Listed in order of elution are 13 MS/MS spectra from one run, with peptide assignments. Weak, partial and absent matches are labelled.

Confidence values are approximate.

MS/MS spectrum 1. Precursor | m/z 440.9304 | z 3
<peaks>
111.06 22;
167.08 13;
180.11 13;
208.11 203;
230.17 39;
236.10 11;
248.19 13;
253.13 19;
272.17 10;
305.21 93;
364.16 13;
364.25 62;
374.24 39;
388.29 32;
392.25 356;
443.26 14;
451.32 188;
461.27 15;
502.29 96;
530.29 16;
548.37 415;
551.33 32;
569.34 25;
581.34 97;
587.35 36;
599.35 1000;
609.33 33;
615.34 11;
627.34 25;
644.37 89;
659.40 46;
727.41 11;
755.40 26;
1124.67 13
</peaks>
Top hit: (tmtpro)-GPQGEPK(tmtpro) 0.98
Calculated mass: 1319.7694 Da
Error: -0.1 ppm
Cleavages seen: 4 of 6
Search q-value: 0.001
Organism: Mus musculus
Order not fixed by the main ion series: G1-Q3
Annotation:
mz,ion
305.21,cleaved tag
451.32,y1
548.37,y2
569.34,b3-H2O
587.35,b3
627.34,b4-NH3
644.37,b4
659.40,y3-H2O
755.40,b5-H2O

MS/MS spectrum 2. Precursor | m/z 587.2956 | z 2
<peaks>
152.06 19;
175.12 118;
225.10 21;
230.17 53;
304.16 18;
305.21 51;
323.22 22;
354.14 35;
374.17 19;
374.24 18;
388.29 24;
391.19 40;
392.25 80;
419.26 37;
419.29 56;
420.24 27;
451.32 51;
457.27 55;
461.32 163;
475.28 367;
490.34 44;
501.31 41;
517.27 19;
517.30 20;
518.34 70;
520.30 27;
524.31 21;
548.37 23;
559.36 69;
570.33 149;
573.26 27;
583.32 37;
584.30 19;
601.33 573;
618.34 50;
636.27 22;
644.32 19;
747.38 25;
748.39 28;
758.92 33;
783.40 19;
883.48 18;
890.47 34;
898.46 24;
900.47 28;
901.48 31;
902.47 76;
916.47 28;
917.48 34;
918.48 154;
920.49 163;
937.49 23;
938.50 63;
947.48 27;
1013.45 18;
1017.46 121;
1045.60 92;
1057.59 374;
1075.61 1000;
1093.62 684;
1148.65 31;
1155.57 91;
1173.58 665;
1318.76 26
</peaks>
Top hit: (tmtpro)-ST(ph)PLSER 0.98
Calculated mass: 1172.5763 Da
Error: +0.3 ppm
Cleavages seen: 5 of 6
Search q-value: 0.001
Order not fixed by the main ion series: P3-L4
Annotation:
mz,ion
175.12,y1
304.16,y2
305.21,cleaved tag
374.17,y3-NH3
391.19,y3
392.25,b1
475.28,b2-H3PO4
573.26,b2
583.32,y5-H2O
584.30,y5-NH3
601.33,y5
783.40,b4
1173.58,precursor

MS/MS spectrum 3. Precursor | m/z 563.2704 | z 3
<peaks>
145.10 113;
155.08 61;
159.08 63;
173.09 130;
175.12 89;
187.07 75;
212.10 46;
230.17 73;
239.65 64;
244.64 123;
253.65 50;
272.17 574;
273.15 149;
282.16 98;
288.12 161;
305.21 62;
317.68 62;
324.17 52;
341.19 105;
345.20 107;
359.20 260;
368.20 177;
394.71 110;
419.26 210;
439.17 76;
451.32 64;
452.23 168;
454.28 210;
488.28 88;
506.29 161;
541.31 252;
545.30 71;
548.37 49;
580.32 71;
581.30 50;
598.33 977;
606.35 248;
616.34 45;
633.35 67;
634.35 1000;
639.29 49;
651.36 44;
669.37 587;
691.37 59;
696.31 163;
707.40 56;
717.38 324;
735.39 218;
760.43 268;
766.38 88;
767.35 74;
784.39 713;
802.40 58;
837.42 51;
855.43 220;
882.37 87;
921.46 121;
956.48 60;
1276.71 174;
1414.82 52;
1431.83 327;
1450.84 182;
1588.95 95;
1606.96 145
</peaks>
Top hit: (tmtpro)-NSGATADAGSIS(ph)PR 0.99
Calculated mass: 1686.7899 Da
Error: -0.3 ppm
Cleavages seen: 11 of 13
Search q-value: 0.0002
Organism: Mus musculus
Order not fixed by the main ion series: G3-A4, S10-I11
Annotation:
mz,ion
145.10,int(AT-CO)
155.08,int(AT-H2O)
159.08,int(AD-CO)
173.09,int(AT)
175.12,y1
187.07,int(AD)
272.17,y2
288.12,int(TAD)
305.21,cleaved tag
341.19,y3-H3PO4
419.26,b1
439.17,y3
454.28,y4-H3PO4
488.28,b2-H2O
506.29,b2
541.31,y5-H3PO4
545.30,b3-H2O
598.33,y6-H3PO4
606.35,a4
616.34,b4-H2O
634.35,b4
639.29,y5
669.37,y7-H3PO4
696.31,y6
707.40,a5
717.38,b5-H2O
735.39,b5
767.35,y7
784.39,y8-H3PO4
855.43,y9-H3PO4
882.37,y8
921.46,b7
956.48,y10-H3PO4

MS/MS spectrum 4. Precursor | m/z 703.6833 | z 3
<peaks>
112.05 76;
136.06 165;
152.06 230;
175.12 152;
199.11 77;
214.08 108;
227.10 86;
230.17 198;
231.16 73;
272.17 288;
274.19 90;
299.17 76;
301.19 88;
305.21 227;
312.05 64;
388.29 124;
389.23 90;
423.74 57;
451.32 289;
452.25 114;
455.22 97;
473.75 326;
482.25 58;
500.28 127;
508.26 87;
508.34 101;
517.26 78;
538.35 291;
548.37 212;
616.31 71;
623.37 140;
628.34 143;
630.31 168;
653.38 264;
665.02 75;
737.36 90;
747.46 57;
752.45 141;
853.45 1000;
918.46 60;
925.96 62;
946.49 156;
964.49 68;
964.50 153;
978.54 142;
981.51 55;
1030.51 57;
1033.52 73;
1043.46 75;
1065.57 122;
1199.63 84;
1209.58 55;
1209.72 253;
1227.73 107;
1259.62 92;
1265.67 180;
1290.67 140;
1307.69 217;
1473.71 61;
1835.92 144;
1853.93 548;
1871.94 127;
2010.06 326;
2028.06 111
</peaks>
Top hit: (tmtpro)-RAS(ph)TEDSPEVDSK(tmtpro) 0.95
Calculated mass: 2108.0284 Da
Error: -0.2 ppm
Cleavages seen: 7 of 12
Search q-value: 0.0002
Organism: Mus musculus
Order not fixed by the main ion series: A2-D6, P8-E9
Annotation:
mz,ion
231.16,b1 2+
301.19,b3-H3PO4 2+
305.21,cleaved tag
451.32,y1
473.75,b6-H3PO4 2+
517.26,b7-H3PO4 2+
538.35,y2
630.31,b9-H3PO4 2+
653.38,y3
737.36,b11-H3PO4 2+
752.45,y4
946.49,b6-H3PO4
978.54,y6
1033.52,b7-H3PO4
1065.57,y7
1259.62,b9-H3PO4
1473.71,b11-H3PO4

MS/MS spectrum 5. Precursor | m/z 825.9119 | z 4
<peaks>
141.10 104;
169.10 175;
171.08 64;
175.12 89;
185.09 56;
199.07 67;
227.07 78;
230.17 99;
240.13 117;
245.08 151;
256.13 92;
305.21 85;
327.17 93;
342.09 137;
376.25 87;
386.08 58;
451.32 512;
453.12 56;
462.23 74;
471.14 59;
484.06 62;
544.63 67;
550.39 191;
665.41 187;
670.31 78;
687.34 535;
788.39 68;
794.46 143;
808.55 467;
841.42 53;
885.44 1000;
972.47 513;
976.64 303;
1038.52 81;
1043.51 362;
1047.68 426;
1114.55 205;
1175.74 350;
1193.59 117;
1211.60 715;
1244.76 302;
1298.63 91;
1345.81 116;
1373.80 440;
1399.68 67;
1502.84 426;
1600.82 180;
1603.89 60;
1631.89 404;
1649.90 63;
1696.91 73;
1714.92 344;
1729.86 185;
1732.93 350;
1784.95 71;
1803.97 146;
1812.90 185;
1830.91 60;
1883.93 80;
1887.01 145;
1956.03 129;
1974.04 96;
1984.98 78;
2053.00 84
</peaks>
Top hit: (tmtpro)-AK(tmtpro)PAAQS(ph)EEETATSPAASPTPQSAER 0.98
Calculated mass: 3299.6168 Da
Error: +0.5 ppm
Cleavages seen: 19 of 25
Organism: Mus musculus
Order not fixed by the main ion series: P3-A4, S7-E9, P21-Q22, S23-E25
Annotation:
mz,ion
141.10,int(PA-CO)
169.10,int(PA)
175.12,y1
185.09,int(SP)
240.13,int(PAA)
256.13,int(SPA)
305.21,cleaved tag
327.17,int(TPQ)
376.25,b1
462.23,y4
670.31,y6-NH3
687.34,y6
788.39,y7
808.55,b2
885.44,y8
972.47,y9
976.64,b4
1043.51,y10
1047.68,b5
1114.55,y11
1175.74,b6
1193.59,y12-H2O
1211.60,y12
1244.76,b7-H3PO4
1298.63,y13
1373.80,b8-H3PO4
1399.68,y14
1502.84,b9-H3PO4
1600.82,b9
1631.89,b10-H3PO4
1729.86,b10
1732.93,b11-H3PO4
1803.97,b12-H3PO4
1812.90,b11-H2O
1830.91,b11
1883.93,b12-H2O
1984.98,b13-H2O

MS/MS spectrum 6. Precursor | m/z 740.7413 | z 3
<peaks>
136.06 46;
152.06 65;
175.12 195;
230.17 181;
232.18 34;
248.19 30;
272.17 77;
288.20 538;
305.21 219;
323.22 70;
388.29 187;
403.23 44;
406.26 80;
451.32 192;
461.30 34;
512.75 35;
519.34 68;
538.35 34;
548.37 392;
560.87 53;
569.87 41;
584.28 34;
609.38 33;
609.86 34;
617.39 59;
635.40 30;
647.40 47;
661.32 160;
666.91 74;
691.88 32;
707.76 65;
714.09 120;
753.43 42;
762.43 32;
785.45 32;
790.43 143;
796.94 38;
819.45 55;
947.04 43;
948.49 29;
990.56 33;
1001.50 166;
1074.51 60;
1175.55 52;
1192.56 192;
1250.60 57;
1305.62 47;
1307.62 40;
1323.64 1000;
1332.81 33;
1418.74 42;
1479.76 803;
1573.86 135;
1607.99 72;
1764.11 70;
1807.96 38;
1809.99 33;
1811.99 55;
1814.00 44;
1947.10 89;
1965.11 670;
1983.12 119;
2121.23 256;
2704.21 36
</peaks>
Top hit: (ac)-AEDK(tmtpro)PDAK(tmtpro)S(ph)PK(tmtpro) 0.90
Calculated mass: 2219.2021 Da
Error: +0.0 ppm
Cleavages seen: 5 of 10
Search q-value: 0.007
Organism: Mus musculus
Order not fixed by the main ion series: A1-K4, P5-D6, A7-K8
Annotation:
mz,ion
305.21,cleaved tag
451.32,y1
548.37,y2
560.87,y5-H3PO4 2+
609.86,y5 2+
617.39,y3-H3PO4
666.91,y7-H3PO4 2+
753.43,b8 2+
762.43,a4
790.43,b4
1332.81,y7-H3PO4
Another precursor seems to contribute: (tmtpro)-TIQGDEEDLR/2 at m/z 740.38, with y1 175.12, y2 288.20, y3 403.23, b2 519.34, b3 647.40, y5 661.32, b5 819.45, b6 948.49, y9 1074.51, b8 1192.56

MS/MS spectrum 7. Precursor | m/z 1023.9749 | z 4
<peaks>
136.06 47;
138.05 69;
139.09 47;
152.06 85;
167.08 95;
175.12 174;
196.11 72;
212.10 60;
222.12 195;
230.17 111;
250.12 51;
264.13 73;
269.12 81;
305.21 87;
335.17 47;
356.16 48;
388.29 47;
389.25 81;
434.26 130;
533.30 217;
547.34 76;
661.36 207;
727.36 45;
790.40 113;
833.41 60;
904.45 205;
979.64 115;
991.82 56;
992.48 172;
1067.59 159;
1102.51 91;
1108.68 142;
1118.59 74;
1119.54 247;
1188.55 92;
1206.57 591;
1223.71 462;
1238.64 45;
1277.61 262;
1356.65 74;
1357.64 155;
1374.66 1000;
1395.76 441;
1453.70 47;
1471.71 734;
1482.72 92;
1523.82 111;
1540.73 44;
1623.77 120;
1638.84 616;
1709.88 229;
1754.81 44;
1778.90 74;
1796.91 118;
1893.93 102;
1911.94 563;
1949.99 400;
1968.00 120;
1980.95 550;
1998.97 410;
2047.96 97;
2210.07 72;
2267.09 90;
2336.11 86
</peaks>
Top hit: (tmtpro)-EIK(tmtpro)EDGDQDASDSPNGSTS(ph)PPASQSNEQGSTLR 0.95
Calculated mass: 4091.8690 Da
Error: +0.4 ppm
Cleavages seen: 25 of 32
Organism: Mus musculus
Order not fixed by the main ion series: G6-D7, P14-N15, S17-S19, Q24-S25, G29-S30, T31-L32
Annotation:
mz,ion
175.12,y1
212.10,int(PN)
269.12,int(PNG)
305.21,cleaved tag
356.16,int(SPNG)
389.25,y3
434.26,b1
533.30,y5
547.34,b2
661.36,y6
727.36,y14-H2O 2+
790.40,y7
904.45,y8
979.64,b3
1102.51,y10-NH3
1108.68,b4
1119.54,y10
1188.55,y11-H2O
1206.57,y11
1223.71,b5
1277.61,y12
1356.65,y13-H2O
1357.64,y13-NH3
1374.66,y13
1395.76,b7
1453.70,y14-H2O
1471.71,y14
1523.82,b8
1540.73,y15-H3PO4
1638.84,b9
1709.88,b10
1778.90,b11-H2O
1796.91,b11
1893.93,b12-H2O
1911.94,b12
1980.95,b13-H2O
1998.97,b13
2210.07,b15
2267.09,b16
2336.11,b17-H2O

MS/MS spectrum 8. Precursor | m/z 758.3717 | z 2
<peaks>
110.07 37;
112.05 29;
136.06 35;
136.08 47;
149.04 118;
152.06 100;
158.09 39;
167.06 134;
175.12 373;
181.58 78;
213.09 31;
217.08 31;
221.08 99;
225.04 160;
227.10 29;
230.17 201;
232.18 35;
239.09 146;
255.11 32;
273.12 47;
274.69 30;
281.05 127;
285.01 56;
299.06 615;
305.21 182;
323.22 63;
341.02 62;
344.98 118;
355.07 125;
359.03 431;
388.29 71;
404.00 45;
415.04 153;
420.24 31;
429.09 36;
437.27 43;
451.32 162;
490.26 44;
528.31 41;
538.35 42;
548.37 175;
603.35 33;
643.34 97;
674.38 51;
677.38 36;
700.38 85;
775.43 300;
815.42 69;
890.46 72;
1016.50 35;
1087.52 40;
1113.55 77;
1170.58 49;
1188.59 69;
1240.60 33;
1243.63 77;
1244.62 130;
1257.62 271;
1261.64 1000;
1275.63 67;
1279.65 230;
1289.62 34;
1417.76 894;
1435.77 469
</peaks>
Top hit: (tmtpro)-PGS(ph)DTALTVDR 0.90
Calculated mass: 1514.7302 Da
Error: -0.9 ppm
Cleavages seen: 6 of 10
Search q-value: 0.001
Organism: Mus musculus
Order not fixed by the main ion series: P1-S3, T8-D10
Annotation:
mz,ion
158.09,y1-NH3
175.12,y1
273.12,y2-NH3
305.21,cleaved tag
490.26,y4
528.31,b3-H3PO4
603.35,y5
643.34,b4-H3PO4
674.38,y6
775.43,y7
815.42,b6-H3PO4
890.46,y8
1016.50,y10-H3PO4

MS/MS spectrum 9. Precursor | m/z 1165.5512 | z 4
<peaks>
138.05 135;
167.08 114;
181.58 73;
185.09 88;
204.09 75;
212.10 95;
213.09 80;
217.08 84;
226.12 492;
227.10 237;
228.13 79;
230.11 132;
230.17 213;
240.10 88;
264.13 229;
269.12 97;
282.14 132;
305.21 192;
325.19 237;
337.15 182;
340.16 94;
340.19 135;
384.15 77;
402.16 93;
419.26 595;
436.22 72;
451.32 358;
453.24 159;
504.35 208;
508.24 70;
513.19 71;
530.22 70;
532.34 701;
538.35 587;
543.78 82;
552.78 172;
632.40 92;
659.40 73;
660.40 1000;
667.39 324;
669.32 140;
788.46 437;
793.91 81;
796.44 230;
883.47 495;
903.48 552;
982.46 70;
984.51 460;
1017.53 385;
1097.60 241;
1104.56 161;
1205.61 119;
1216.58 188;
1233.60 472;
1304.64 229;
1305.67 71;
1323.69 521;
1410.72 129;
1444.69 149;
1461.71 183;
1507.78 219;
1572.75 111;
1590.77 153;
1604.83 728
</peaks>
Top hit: (tmtpro)-NIQQDNSEAGTQPQVQTDGQQTSQS(ph)PPSPELTSEESK(tmtpro) 0.35 / (tmtpro)-NIQQDNSEAGTQPQVQTDGQQTS(ph)QSPPSPELTSEESK(tmtpro) 0.30 / (tmtpro)-NIQQDNSEAGTQPQVQT(ph)DGQQTSQSPPSPELTSEESK(tmtpro) 0.15 / (tmtpro)-NIQQDNSEAGTQPQVQTDGQQT(ph)SQSPPSPELTSEESK(tmtpro) 0.15
Organism: Mus musculus
Annotation, taking the likeliest candidate:
mz,ion
167.08,int(PS-H2O)
185.09,int(PS)
212.10,int(TQ-H2O)
217.08,int(SE)
226.12,int(QP)
227.10,int(PE)
228.13,int(QV)
230.11,int(TQ)
264.13,int(PPS-H2O)
282.14,int(PPS)
305.21,cleaved tag
325.19,int(PQV)
340.19,int(PEL)
402.16,int(NSEA)
419.26,b1
451.32,y1
453.24,int(QPQV)
504.35,a2
508.24,int(PPSPE)
532.34,b2
538.35,y2
632.40,a3
660.40,b3
667.39,y3
669.32,int(PQVQTD)
788.46,b4
793.91,y12-H2O 2+
796.44,y4
883.47,y5
903.48,b5
984.51,y6
1017.53,b6
1097.60,y7
1104.56,b7
1205.61,a8
1216.58,b8-NH3
1233.60,b8
1304.64,b9
1305.67,y9-H2O
1323.69,y9
1410.72,y10
1444.69,b11-H2O
1507.78,y11
1572.75,b12-H2O
1590.77,b12
1604.83,y12

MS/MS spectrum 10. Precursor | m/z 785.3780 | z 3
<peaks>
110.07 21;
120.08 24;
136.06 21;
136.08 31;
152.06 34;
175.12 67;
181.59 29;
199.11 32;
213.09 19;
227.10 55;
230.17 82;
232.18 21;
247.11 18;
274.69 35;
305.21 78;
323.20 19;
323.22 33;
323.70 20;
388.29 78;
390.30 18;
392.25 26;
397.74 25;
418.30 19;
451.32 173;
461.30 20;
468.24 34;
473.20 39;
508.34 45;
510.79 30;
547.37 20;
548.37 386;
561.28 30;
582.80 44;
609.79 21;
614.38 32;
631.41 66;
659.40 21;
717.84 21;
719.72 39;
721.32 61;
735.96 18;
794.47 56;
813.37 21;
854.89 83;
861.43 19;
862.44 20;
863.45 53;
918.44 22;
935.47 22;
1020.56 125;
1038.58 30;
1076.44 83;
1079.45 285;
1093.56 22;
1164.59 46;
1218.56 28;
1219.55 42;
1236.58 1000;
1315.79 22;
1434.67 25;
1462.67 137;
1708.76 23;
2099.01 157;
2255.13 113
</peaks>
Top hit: (tmtpro)-SREEEWDPEYT(ph)PK(tmtpro) 0.99
Calculated mass: 2353.1125 Da
Error: -0.1 ppm
Cleavages seen: 8 of 12
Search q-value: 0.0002
Organism: Mus musculus
Order not fixed by the main ion series: R2-E5, P8-E9
Annotation:
mz,ion
136.08,imm Y
199.11,int(PE-CO)
213.09,int(DP)
227.10,int(PE)
274.69,y2 2+
305.21,cleaved tag
392.25,b1
397.74,y4-H3PO4 2+
451.32,y1
468.24,b5 2+
510.79,y6-H3PO4 2+
548.37,y2
561.28,b6 2+
609.79,b7-H2O 2+
631.41,y3-H3PO4
794.47,y4-H3PO4
813.37,b10 2+
854.89,b11-H3PO4 2+
918.44,b5-NH3
935.47,b5
1020.56,y6-H3PO4
1218.56,b7-H2O
1219.55,b7-NH3
1236.58,b7
1434.67,a9
1462.67,b9

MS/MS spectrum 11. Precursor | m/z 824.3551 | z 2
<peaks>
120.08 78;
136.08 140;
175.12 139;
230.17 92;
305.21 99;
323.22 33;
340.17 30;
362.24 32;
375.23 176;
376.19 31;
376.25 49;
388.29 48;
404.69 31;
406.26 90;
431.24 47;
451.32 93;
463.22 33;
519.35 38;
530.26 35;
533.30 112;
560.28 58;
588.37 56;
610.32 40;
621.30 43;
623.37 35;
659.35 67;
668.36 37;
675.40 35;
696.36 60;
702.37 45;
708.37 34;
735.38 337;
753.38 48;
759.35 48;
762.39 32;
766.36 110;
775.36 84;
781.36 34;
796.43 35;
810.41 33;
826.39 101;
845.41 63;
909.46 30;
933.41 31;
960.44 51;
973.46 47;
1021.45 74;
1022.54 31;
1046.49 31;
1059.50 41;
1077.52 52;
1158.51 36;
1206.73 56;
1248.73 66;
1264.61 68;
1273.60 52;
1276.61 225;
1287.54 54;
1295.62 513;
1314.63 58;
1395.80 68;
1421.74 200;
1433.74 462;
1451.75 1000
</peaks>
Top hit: (tmtpro)-TLS(ph)SSS(ph)MDLSR 0.40 / (tmtpro)-TLS(ph)SS(ph)SMDLSR 0.30 / (tmtpro)-TLSS(ph)S(ph)SMDLSR 0.10 / (tmtpro)-TLSS(ph)SS(ph)MDLSR 0.05
Organism: Mus musculus
Annotation, taking the likeliest candidate:
mz,ion
175.12,y1
305.21,cleaved tag
375.23,y3
406.26,b1
519.35,b2
588.37,b3-H3PO4
621.30,y5
675.40,b4-H3PO4
775.36,precursor-H3PO4 2+

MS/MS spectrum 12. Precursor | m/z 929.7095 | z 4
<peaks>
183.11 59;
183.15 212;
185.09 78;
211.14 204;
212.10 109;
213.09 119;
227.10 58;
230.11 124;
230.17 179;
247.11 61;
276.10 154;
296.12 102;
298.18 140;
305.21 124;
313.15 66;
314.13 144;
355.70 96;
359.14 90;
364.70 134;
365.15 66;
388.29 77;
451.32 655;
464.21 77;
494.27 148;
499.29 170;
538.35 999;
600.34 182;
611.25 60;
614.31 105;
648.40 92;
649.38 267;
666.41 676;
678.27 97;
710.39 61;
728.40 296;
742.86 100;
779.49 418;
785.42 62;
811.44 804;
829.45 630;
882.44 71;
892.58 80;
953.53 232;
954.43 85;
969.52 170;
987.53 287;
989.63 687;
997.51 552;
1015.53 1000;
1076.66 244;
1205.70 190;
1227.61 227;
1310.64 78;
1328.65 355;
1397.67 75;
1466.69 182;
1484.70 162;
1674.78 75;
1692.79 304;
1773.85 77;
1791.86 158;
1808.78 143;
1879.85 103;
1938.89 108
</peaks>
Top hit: (tmtpro)-GHTQTWPDTSS(ph)PEVM(ox)QTQVESPLLQSK(tmtpro) 0.80 / (tmtpro)-GHTQTWPDTS(ph)SPEVM(ox)QTQVESPLLQSK(tmtpro) 0.15
Organism: Mus musculus
Annotation, taking the likeliest candidate:
mz,ion
183.15,int(PL-CO)
185.09,int(SP)
211.14,int(PL)
212.10,int(TQ-H2O)
213.09,int(PD)
227.10,int(PE)
230.11,int(TQ)
247.11,int(VM(ox))
276.10,int(M(ox)Q)
296.12,int(PDT-H2O)
298.18,int(SPL)
305.21,cleaved tag
314.13,int(PDT)
355.70,b4-H2O 2+
364.70,b4 2+
451.32,y1
499.29,b2
538.35,y2
600.34,b3
614.31,b8 2+
648.40,y3-H2O
649.38,y3-NH3
666.41,y3
710.39,b4-H2O
728.40,b4
742.86,b11-H3PO4 2+
779.49,y4
811.44,b5-H2O
829.45,b5
892.58,y5
954.43,b14 2+
987.53,a6
989.63,y6
997.51,b6-H2O
1015.53,b6
1076.66,y7
1205.70,y8
1227.61,b8
1310.64,b9-H2O
1328.65,b9
1397.67,b10-H2O
1484.70,b11-H3PO4
1808.78,b13

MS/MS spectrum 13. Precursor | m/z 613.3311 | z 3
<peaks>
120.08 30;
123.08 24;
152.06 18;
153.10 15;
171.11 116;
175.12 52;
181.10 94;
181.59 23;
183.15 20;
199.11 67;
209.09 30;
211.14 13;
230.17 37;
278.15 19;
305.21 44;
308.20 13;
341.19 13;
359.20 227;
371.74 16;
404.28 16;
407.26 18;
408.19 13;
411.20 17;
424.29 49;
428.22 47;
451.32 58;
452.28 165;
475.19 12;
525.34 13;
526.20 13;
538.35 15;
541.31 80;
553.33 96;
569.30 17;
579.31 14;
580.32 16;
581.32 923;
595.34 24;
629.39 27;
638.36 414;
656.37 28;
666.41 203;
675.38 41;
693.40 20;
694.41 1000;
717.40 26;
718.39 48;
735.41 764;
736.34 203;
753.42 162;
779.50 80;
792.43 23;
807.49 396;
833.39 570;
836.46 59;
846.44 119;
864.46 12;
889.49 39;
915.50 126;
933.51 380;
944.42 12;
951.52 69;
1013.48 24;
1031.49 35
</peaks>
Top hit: (tmtpro)-FELLPTPPLS(ph)PSR 0.98
Calculated mass: 1836.9711 Da
Error: +0.2 ppm
Cleavages seen: 9 of 12
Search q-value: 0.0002
Order not fixed by the main ion series: P5-T6, P8-L9, P11-S12
Annotation:
mz,ion
120.08,imm F
171.11,int(PT-CO)
175.12,y1
181.10,int(PT-H2O)
183.15,int(LP-CO)
199.11,int(PT)
211.14,int(LP)
305.21,cleaved tag
308.20,int(PPL)
341.19,y3-H2O
359.20,y3
408.19,y7-H2O 2+
424.29,a1
428.22,y4-H3PO4
452.28,b1
475.19,int(PPLS(ph))
526.20,y4
541.31,y5-H3PO4
553.33,a2
581.32,b2
638.36,y6-H3PO4
666.41,a3
694.41,b3
735.41,y7-H3PO4
736.34,y6
779.50,a4
807.49,b4
833.39,y7
836.46,y8-H3PO4
933.51,y9-H3PO4
1013.48,y9-H2O
1031.49,y9

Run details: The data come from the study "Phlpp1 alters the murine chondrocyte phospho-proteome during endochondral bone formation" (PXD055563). Sample source (organism): Mus musculus. Experimental condition: material: chondrocytes; extract: phosphopeptide enriched (Fe-NTA); fraction: 08. Digestion enzyme: trypsin. The spectra were recorded on Orbitrap Fusion Lumos.